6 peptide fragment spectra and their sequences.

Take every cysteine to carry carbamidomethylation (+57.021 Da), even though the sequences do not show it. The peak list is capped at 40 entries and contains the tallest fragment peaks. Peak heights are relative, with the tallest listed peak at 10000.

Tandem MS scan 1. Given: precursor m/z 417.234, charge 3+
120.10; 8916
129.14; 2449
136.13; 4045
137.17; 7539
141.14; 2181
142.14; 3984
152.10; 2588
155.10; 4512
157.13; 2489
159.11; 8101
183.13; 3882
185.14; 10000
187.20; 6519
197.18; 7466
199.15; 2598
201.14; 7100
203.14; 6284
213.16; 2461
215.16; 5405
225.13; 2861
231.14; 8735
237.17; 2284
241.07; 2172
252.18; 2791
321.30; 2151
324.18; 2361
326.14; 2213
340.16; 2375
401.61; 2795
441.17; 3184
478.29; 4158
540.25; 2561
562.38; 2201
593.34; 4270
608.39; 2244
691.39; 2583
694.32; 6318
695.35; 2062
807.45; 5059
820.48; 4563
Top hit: LTEVLTDSHVK(+8.01), 0.99
From protein: Stalled ribosome sensor GCN1 (GCN1, Q92616)
Residues: 1543-1553
Neutral mass: 1248.680 Da
Annotated peaks:
120.10; 8916 [n/a]
129.14; 2449 [n/a]
136.13; 4045 [n/a]
137.17; 7539 [y1-H2O]
141.14; 2181 [n/a]
142.14; 3984 [n/a]
152.10; 2588 [n/a]
155.10; 4512 [y1]
157.13; 2489 [n/a]
159.11; 8101 [n/a]
183.13; 3882 [n/a]
185.14; 10000 [n/a]
187.20; 6519 [a2]
197.18; 7466 [n/a]
199.15; 2598 [n/a]
201.14; 7100 [n/a]
203.14; 6284 [n/a]
213.16; 2461 [n/a]
215.16; 5405 [b2]
225.13; 2861 [n/a]
231.14; 8735 [n/a]
237.17; 2284 [y2-NH3]
241.07; 2172 [n/a]
252.18; 2791 [n/a]
321.30; 2151 [n/a]
324.18; 2361 [n/a]
326.14; 2213 [b3-H2O]
340.16; 2375 [n/a]
401.61; 2795 [n/a]
441.17; 3184 [n/a]
478.29; 4158 [y4]
540.25; 2561 [n/a]
562.38; 2201 [n/a]
593.34; 4270 [y5]
608.39; 2244 [n/a]
691.39; 2583 [n/a]
694.32; 6318 [y6]
695.35; 2062 [y6 iso1]
807.45; 5059 [y7]
820.48; 4563 [n/a]

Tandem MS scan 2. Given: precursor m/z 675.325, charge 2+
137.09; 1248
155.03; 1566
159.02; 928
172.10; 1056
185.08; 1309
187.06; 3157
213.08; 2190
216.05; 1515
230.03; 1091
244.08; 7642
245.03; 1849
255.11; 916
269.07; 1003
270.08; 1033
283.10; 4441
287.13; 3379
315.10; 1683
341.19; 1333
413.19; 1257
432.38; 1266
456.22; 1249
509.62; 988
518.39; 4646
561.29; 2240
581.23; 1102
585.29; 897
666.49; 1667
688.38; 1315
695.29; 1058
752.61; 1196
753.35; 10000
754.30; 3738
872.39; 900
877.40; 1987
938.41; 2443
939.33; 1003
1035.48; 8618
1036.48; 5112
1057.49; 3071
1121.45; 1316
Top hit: GEGAPGQPAEDSVK(+8.01), 0.99
From protein: Forkhead box protein P4 (FOXP4, Q8IVH2)
Residues: 233-246
Neutral mass: 1348.635 Da
Annotated peaks:
137.09; 1248 [y1-H2O]
155.03; 1566 [y1]
159.02; 928 [a2]
172.10; 1056 [n/a]
185.08; 1309 [n/a]
187.06; 3157 [b2]
213.08; 2190 [n/a]
216.05; 1515 [a3]
230.03; 1091 [n/a]
244.08; 7642 [b3]
245.03; 1849 [n/a]
255.11; 916 [n/a]
269.07; 1003 [n/a]
270.08; 1033 [n/a]
283.10; 4441 [n/a]
287.13; 3379 [a4]
315.10; 1683 [b4]
341.19; 1333 [y3]
413.19; 1257 [n/a]
432.38; 1266 [y8-H2O++]
456.22; 1249 [y4]
509.62; 988 [n/a]
518.39; 4646 [y10++]
561.29; 2240 [n/a]
581.23; 1102 [n/a]
585.29; 897 [y5]
666.49; 1667 [prec-H2O++]
688.38; 1315 [n/a]
695.29; 1058 [n/a]
752.61; 1196 [n/a]
753.35; 10000 [y7]
754.30; 3738 [y7 iso1]
872.39; 900 [n/a]
877.40; 1987 [b10-NH3]
938.41; 2443 [y9]
939.33; 1003 [y9 iso1]
1035.48; 8618 [y10]
1036.48; 5112 [y10 iso1]
1057.49; 3071 [n/a]
1121.45; 1316 [n/a]

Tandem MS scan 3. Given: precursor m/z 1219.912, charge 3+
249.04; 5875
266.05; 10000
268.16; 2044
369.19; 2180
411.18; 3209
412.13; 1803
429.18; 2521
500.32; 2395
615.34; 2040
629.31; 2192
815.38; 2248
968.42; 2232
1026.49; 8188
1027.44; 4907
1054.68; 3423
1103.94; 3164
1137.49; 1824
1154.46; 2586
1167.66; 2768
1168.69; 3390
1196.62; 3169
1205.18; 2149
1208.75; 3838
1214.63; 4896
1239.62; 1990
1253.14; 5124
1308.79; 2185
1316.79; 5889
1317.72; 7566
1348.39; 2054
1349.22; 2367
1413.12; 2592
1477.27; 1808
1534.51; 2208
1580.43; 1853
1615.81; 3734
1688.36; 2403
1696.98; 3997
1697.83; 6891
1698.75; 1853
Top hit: HQYYNQEWTLWDR(+10.01)FEVQGLQPNGEEMTLK(+8.01), 0.99
From protein: Ubiquitin-like modifier-activating enzyme 1 (UBA1, P22314)
Residues: 945-973
Neutral mass: 3656.714 Da
Annotated peaks:
249.04; 5875 [b2-NH3]
266.05; 10000 [b2]
268.16; 2044 [y2]
369.19; 2180 [y3]
411.18; 3209 [b3-H2O]
412.13; 1803 [n/a]
429.18; 2521 [b3]
500.32; 2395 [y4]
615.34; 2040 [n/a]
629.31; 2192 [y5]
815.38; 2248 [y7]
968.42; 2232 [n/a]
1026.49; 8188 [y9]
1027.44; 4907 [y9 iso1]
1054.68; 3423 [n/a]
1103.94; 3164 [b16++]
1137.49; 1824 [y10-NH3]
1154.46; 2586 [y10]
1167.66; 2768 [b17++]
1168.69; 3390 [b28+++]
1196.62; 3169 [n/a]
1205.18; 2149 [n/a]
1208.75; 3838 [n/a]
1214.63; 4896 [n/a]
1239.62; 1990 [n/a]
1253.14; 5124 [n/a]
1308.79; 2185 [n/a]
1316.79; 5889 [b20++]
1317.72; 7566 [n/a]
1348.39; 2054 [y22++]
1349.22; 2367 [n/a]
1413.12; 2592 [b22-H2O++ or y23++]
1477.27; 1808 [n/a]
1534.51; 2208 [n/a]
1580.43; 1853 [n/a]
1615.81; 3734 [n/a]
1688.36; 2403 [n/a]
1696.98; 3997 [y27++]
1697.83; 6891 [n/a]
1698.75; 1853 [n/a]

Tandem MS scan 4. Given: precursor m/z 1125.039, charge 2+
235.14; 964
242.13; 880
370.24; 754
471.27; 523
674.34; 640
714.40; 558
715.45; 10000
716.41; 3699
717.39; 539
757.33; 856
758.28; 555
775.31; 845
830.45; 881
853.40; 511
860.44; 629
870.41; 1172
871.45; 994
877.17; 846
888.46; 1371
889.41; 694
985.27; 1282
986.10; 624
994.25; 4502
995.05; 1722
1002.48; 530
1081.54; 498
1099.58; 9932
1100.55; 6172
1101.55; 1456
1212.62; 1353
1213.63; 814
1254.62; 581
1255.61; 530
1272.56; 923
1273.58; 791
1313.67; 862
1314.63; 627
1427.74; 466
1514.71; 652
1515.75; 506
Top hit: YVPGSSGSSNTLPTADPFTGAGR(+10.01), 0.99
From protein: Phospholipase A-2-activating protein (PLAA, Q9Y263)
Residues: 477-499
Neutral mass: 2248.063 Da
Annotated peaks:
235.14; 964 [a2]
242.13; 880 [y2]
370.24; 754 [y4]
471.27; 523 [y5]
674.34; 640 [n/a]
714.40; 558 [y14++]
715.45; 10000 [y7]
716.41; 3699 [y7 iso1]
717.39; 539 [n/a]
757.33; 856 [n/a]
758.28; 555 [n/a]
775.31; 845 [n/a]
830.45; 881 [y8]
853.40; 511 [n/a]
860.44; 629 [n/a]
870.41; 1172 [n/a]
871.45; 994 [n/a]
877.17; 846 [n/a]
888.46; 1371 [n/a]
889.41; 694 [n/a]
985.27; 1282 [y21-H2O++]
986.10; 624 [n/a]
994.25; 4502 [y21++]
995.05; 1722 [n/a]
1002.48; 530 [y10]
1081.54; 498 [y11-H2O]
1099.58; 9932 [y11]
1100.55; 6172 [y11 iso1]
1101.55; 1456 [n/a]
1212.62; 1353 [y12]
1213.63; 814 [y12 iso1]
1254.62; 581 [n/a]
1255.61; 530 [n/a]
1272.56; 923 [n/a]
1273.58; 791 [n/a]
1313.67; 862 [y13]
1314.63; 627 [y13 iso1]
1427.74; 466 [y14]
1514.71; 652 [y15]
1515.75; 506 [y15 iso1]

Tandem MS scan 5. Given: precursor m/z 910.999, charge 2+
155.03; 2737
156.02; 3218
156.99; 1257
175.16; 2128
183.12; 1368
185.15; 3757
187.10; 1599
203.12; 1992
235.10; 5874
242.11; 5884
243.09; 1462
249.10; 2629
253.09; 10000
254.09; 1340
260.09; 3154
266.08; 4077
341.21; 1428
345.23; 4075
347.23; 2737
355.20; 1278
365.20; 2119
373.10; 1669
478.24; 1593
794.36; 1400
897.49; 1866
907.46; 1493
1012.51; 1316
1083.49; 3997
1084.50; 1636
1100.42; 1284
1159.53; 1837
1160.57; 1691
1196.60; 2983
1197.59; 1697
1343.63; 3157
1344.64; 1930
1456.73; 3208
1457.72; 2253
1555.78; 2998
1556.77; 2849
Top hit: HQVLFIADEIQTGLAR(+10.01), 0.99
From protein: Ornithine aminotransferase, mitochondrial (OAT, P04181)
Residues: 256-271
Neutral mass: 1819.983 Da
Annotated peaks:
155.03; 2737 [n/a]
156.02; 3218 [n/a]
156.99; 1257 [n/a]
175.16; 2128 [n/a]
183.12; 1368 [n/a]
185.15; 3757 [y1]
187.10; 1599 [n/a]
203.12; 1992 [n/a]
235.10; 5874 [n/a]
242.11; 5884 [n/a]
243.09; 1462 [n/a]
249.10; 2629 [b2-NH3]
253.09; 10000 [n/a]
254.09; 1340 [n/a]
260.09; 3154 [n/a]
266.08; 4077 [b2]
341.21; 1428 [n/a]
345.23; 4075 [n/a]
347.23; 2737 [b3-H2O]
355.20; 1278 [n/a]
365.20; 2119 [b3]
373.10; 1669 [n/a]
478.24; 1593 [b4]
794.36; 1400 [n/a]
897.49; 1866 [y8]
907.46; 1493 [b8-NH3]
1012.51; 1316 [y9]
1083.49; 3997 [y10]
1084.50; 1636 [y10 iso1]
1100.42; 1284 [n/a]
1159.53; 1837 [n/a]
1160.57; 1691 [n/a]
1196.60; 2983 [y11]
1197.59; 1697 [y11 iso1]
1343.63; 3157 [y12]
1344.64; 1930 [y12 iso1]
1456.73; 3208 [y13]
1457.72; 2253 [y13 iso1]
1555.78; 2998 [y14]
1556.77; 2849 [y14 iso1]

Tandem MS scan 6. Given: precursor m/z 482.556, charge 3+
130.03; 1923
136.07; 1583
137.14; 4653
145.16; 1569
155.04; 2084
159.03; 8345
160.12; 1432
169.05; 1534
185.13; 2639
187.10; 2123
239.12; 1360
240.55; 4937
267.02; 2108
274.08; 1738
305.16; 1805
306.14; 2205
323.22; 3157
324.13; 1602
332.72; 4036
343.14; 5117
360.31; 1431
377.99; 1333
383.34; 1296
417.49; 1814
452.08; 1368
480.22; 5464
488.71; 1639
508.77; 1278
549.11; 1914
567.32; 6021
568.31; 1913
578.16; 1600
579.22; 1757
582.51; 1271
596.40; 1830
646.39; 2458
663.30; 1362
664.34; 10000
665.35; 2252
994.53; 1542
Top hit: ANHEGSWPSHGTR(+10.01), 0.99
From protein: AT-rich interactive domain-containing protein 1A (ARID1A, O14497)
Residues: 1539-1551
Neutral mass: 1444.646 Da
Annotated peaks:
130.03; 1923 [n/a]
136.07; 1583 [n/a]
137.14; 4653 [n/a]
145.16; 1569 [n/a]
155.04; 2084 [n/a]
159.03; 8345 [imm W]
160.12; 1432 [n/a]
169.05; 1534 [b2-NH3]
185.13; 2639 [y1]
187.10; 2123 [n/a]
239.12; 1360 [n/a]
240.55; 4937 [y4++]
267.02; 2108 [n/a]
274.08; 1738 [n/a]
305.16; 1805 [b3-H2O]
306.14; 2205 [b3-NH3]
323.22; 3157 [b3]
324.13; 1602 [n/a]
332.72; 4036 [y6++]
343.14; 5117 [y3]
360.31; 1431 [n/a]
377.99; 1333 [n/a]
383.34; 1296 [n/a]
417.49; 1814 [n/a]
452.08; 1368 [b4]
480.22; 5464 [y4]
488.71; 1639 [y9-H2O++]
508.77; 1278 [n/a]
549.11; 1914 [n/a]
567.32; 6021 [y5]
568.31; 1913 [y5 iso1]
578.16; 1600 [n/a]
579.22; 1757 [b6-NH3]
582.51; 1271 [n/a]
596.40; 1830 [n/a]
646.39; 2458 [n/a]
663.30; 1362 [n/a]
664.34; 10000 [y6]
665.35; 2252 [y6 iso1]
994.53; 1542 [y9]

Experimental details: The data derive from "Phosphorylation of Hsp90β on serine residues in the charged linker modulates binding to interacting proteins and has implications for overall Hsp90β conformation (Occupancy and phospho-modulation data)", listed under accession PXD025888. The sample analysed here came from Homo sapiens. The mass spectrometer was Orbitrap Fusion. Expect fragment mass errors of up to 0.5 m/z.